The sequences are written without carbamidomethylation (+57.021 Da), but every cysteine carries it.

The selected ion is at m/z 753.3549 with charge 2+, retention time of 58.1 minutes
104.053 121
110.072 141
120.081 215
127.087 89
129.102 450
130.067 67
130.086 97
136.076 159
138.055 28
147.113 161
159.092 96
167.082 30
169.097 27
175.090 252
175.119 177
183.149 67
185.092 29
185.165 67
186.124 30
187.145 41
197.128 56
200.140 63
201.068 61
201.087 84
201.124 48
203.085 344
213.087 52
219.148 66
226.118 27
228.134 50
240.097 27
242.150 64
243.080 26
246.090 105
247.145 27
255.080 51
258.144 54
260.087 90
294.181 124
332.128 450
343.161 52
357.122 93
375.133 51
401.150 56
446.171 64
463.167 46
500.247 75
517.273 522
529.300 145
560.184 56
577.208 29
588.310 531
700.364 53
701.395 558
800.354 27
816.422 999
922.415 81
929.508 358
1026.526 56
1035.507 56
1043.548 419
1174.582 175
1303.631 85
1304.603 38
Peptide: MAEMNIDIAPSASR, probability 0.99
Modifications: none; Theoretical neutral mass: 1504.7014 Da; Explained intensity: 67%; Bonds covered: 9 of 13; Source protein: Microtubule-associated protein futsch (DPMN_103399, A0A9D4H9P8); Taxon: Dreissena polymorpha; Neutral mass: 1504.695 Da
Explained peaks: immonium M 104.053, PS-H2O internal 167.082, AP internal 169.097, a2 175.090, y1 175.119, PS internal 185.092, NI-CO internal 200.140, AE internal 201.087, b2 203.085, NI internal 228.134, MN internal 246.090, b3 332.128, NID internal 343.161, EMN-H2O internal 357.122, EMN internal 375.133, AEMN internal 446.171, b4 463.167, y5-NH3 500.247, y5 517.273, b5-NH3 560.184, b5 577.208, y6 588.310, y7 701.395, y8 816.422, y9 929.508, y10-NH3 1026.526, y10 1043.548, y11 1174.582, y12 1303.631

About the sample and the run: The origin of the sample is Dreissena polymorpha. Digestion enzyme: trypsin. Instrument = Q Exactive.